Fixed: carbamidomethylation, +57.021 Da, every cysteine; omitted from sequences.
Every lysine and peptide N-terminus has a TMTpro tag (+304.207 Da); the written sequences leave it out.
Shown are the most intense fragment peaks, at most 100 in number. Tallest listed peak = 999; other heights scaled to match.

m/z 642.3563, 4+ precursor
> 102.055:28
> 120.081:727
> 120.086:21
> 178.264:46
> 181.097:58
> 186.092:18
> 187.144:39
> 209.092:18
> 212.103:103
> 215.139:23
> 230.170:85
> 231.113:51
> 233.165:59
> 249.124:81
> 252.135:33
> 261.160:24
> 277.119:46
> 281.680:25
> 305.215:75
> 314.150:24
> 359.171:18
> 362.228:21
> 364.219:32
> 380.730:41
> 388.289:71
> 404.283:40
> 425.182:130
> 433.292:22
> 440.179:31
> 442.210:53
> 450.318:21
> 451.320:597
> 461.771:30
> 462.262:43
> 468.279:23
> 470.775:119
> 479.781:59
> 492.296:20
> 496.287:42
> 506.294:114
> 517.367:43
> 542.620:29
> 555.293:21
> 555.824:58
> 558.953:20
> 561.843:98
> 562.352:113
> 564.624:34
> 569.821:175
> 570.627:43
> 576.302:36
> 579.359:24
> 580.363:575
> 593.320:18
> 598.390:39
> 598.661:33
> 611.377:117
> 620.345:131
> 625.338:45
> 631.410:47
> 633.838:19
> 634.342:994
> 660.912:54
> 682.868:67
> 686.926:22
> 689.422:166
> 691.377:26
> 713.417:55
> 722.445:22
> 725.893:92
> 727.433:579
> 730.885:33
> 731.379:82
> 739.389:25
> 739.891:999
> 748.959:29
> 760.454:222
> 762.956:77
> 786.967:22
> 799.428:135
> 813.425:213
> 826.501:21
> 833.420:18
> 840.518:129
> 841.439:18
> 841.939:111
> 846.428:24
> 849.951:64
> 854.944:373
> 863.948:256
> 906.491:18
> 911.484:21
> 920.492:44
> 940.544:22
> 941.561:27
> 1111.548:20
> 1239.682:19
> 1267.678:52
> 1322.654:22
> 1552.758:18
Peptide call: YVRPGGGFEPNFTLFEK (confidence 0.99)
Mods: only the fixed ones | Theoretical neutral mass: 2565.3877 Da | Cleavages seen: 12 of 16 | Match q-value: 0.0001 | Source protein: Glutathione peroxidase 1 (Gpx1, P11352) | Position in protein: 96-112 | Taxon: Mus musculus
Identified fragments: 451.320 is y1, 580.363 is y2, 727.433 is y3, 364.219 is y3++, 840.518 is y4, 941.561 is y5, 468.279 is b1, 362.228 is b3++, 496.287 is b7++, 569.821 is b8++, 1267.678 is b9, 634.342 is b9++, 682.868 is b10++, 739.891 is b11++, 813.425 is b12++, 863.948 is b13++, 920.492 is b14++, 562.352 is y2-H2O, 281.680 is y2-H2O++, 625.338 is b9-H2O++, 730.885 is b11-H2O++, 731.379 is b11-NH3++, 854.944 is b13-H2O++, 911.484 is b14-H2O++, 1239.682 is a9, 187.144 is int(TL-CO), 212.103 is int(PN), 215.139 is int(TL), 231.113 is int(FT-H2O), 233.165 is int(LF-CO), 249.124 is int(FT), 261.160 is int(LF), 277.119 is int(FE), 359.171 is int(PNF), 102.055 is E immonium, 120.081 is F immonium, 305.215 is cleaved tag

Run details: Sample species: Mus musculus. Experimental condition: material: heart. Digestion enzyme: trypsin. Instrument: Orbitrap Fusion Lumos, HCD.